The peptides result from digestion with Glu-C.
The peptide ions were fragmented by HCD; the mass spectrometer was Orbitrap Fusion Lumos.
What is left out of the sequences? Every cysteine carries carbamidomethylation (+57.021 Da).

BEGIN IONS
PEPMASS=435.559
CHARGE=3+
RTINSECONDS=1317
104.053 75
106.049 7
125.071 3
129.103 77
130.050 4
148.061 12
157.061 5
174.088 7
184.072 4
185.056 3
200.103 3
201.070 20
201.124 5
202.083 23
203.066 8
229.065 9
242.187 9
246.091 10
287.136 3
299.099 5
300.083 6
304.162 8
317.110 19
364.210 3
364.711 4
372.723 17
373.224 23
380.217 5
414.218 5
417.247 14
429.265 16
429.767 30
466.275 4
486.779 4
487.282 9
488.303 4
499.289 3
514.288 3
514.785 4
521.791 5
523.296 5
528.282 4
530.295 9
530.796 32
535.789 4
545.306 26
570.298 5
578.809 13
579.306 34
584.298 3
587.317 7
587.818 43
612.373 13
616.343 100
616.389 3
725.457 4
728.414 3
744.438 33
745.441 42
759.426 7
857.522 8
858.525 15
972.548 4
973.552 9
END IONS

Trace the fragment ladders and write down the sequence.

Converting the precursor at m/z 435.559 (3+) to neutral mass gives 1303.655 Da.

Start at 19.018 (water plus a proton) and follow the y series from the C-terminus:
y1 148.061: +129.043 = E
y2 304.162: +156.101 = R
y3 417.247: +113.085 = L/I
y4 545.306: +128.059 = Q
y5 616.343: +71.037 = A
y6 744.438: +128.095 = K
y7 857.522: +113.084 = L/I
y8 972.548: +115.026 = D
From the final y ion to the full peptide (MH+): 332.11 = residues not identified by this step

That gives [332.11]DLKAQLRE; these steps do not settle the rest. L stands for leucine or isoleucine, which have the same mass.

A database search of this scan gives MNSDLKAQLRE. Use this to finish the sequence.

The gap of 332.11 is MNS, calculated 332.115.
The whole peptide comes to 1303.655 Da, against 1303.655 measured.

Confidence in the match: 0.99
Fragment matches: M immonium (104.053), y(1)-H2O (130.050), y(1) (148.061), internal-NS-CO (174.088), internal-NS-H2O (184.072), internal-SD-H2O (185.056), internal-AQ (200.103), internal-NS (202.083), internal-SD (203.066), b(2)-NH3 (229.065), internal-LK (242.187), b(2) (246.091), y(2)-NH3 (287.136), internal-NSD-H2O (299.099), y(2) (304.162), internal-NSD (317.110), y(6)-NH3++ (364.210), y(6)++ (372.723), y(3) (417.247), y(7)++ (429.265), y(8)++ (486.779), y(4)-NH3 (528.282), y(9)++ (530.295), y(4) (545.306), b(10)++ (579.306), y(10)++ (587.317), y(5) (616.343), y(6) (744.438), y(7) (857.522), y(8) (972.548)